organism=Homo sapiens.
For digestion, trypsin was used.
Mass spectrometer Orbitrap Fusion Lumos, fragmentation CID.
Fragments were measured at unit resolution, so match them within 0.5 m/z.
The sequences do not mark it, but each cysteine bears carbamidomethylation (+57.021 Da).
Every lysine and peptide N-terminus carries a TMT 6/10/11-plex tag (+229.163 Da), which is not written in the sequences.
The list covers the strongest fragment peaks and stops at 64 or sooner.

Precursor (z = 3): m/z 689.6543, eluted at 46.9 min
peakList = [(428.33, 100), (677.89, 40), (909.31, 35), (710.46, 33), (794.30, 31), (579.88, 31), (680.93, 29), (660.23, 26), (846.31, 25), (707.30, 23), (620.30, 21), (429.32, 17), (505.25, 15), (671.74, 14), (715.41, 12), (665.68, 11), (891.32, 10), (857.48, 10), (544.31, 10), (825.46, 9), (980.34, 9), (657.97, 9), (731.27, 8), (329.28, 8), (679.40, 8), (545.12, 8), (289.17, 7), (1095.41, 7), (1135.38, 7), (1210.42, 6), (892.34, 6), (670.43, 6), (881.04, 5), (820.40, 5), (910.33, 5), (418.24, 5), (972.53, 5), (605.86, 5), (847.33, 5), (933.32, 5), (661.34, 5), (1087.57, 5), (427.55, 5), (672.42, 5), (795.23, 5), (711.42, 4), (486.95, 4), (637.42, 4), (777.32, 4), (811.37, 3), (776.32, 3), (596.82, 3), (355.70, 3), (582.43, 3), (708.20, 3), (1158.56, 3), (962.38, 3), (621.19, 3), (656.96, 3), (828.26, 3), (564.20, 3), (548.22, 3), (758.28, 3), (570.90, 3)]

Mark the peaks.
y2 289.17 | b1 329.28 | y3 418.24 | b2 428.33 | b2 M+1 429.32 | y4 505.25 | b8 2+ 544.31 | y10 2+ 548.22 | b9 2+ 579.88 | b4 582.43 | y11 2+ 605.86 | y5 620.30 | y5 M+1 621.19 | b10 2+ 637.42 | b11-H2O 2+ 671.74 | y12 2+ 679.40 | b11 2+ 680.93 | y6 707.30 | y6 M+1 708.20 | b5 710.46 | b5 M+1 711.42 | b12-H2O 2+ 715.41 | y7-H2O 776.32 | y7-NH3 777.32 | y7 794.30 | y7 M+1 795.23 | y15 2+ 820.40 | b14 2+ 825.46 | b6 857.48 | y8-H2O 891.32 | y8 909.31 | y8 M+1 910.33 | y9-H2O 962.38 | b7 972.53 | y9 980.34 | b8 1087.57 | y10 1095.41 | b9 1158.56 | y11 1210.42

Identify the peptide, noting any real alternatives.
1) VVPGQFDDADSSDSENR (confidence 0.99)

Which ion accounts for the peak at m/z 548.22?
The ion at m/z 548.22 is y10 2+, corresponding to the last 10 residues (DADSSDSENR), charge 2+.

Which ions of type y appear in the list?
y2, y3, y4, y5, y6, y7, y8, y9, y10, y11, y12 and y15.